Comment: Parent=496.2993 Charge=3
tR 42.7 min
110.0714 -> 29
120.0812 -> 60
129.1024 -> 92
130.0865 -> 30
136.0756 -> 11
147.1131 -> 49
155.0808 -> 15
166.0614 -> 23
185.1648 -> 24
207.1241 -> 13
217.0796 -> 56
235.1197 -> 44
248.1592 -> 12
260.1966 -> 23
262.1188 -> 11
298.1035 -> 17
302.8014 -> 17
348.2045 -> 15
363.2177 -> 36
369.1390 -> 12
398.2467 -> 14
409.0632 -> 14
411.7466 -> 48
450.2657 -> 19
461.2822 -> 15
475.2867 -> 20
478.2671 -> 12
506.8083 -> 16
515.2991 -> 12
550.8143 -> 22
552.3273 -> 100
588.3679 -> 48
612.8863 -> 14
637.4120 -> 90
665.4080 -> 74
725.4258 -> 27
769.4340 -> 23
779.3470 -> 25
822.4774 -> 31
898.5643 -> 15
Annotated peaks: 110.0714 -> imm H, 129.1024 -> y1-H2O, 130.0865 -> y1-NH3, 147.1131 -> y1, 155.0808 -> int(GP), 207.1241 -> int(PH-CO), 235.1197 -> int(PH), 248.1592 -> y2, 348.2045 -> int(IPH), 363.2177 -> y6++, 398.2467 -> b4, 411.7466 -> y7++, 450.2657 -> b9++, 475.2867 -> y4, 506.8083 -> b10++, 552.3273 -> b6, 588.3679 -> y5, 637.4120 -> a7, 665.4080 -> b7, 725.4258 -> y6, 822.4774 -> y7
Proposed sequence: RALGPGIPHIINTK
Estimated confidence: almost certain
Modified residues: none; Calculated monoisotopic mass: 1485.8780 Da; Bond coverage: 8 of 13; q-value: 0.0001; Source protein: DNA-directed RNA polymerase I subunit RPA49 (Polr1e, Q8K202); Taxon: Mus musculus; Measured neutral mass: 1485.876 Da

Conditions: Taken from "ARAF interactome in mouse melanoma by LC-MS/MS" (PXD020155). The material is from Mus musculus. Sample conditions: strain: NRAS-mutated mouse melanoma cells; material: cultured melanoma cells; medium: HAM F-12 with 10% fetal bovine serum; extract: anti-ARAF immunoprecipitation, on-bead tryptic digest. Digested with trypsin. Instrument: Q Exactive HF-X, HCD.